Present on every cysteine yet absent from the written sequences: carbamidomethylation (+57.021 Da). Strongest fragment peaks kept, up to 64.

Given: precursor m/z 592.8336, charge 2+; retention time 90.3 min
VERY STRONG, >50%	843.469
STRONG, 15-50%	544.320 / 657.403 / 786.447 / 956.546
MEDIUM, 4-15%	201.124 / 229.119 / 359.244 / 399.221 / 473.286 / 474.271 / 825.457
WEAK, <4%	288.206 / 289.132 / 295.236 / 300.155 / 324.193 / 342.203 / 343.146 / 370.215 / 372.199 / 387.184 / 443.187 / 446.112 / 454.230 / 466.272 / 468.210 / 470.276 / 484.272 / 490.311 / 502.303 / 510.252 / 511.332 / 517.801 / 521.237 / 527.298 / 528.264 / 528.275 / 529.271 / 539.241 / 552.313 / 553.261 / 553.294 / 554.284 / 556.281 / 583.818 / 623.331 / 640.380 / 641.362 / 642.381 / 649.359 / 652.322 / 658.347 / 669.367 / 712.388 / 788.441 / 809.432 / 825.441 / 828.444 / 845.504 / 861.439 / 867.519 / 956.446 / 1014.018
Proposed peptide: no peptide assigned

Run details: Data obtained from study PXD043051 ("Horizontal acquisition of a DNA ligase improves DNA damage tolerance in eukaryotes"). The sample was prepared from Adineta vaga. Recorded for this sample: material: whole animal soluble protein extract. Digest: trypsin. Measurements were performed with timsTOF Pro as the instrument.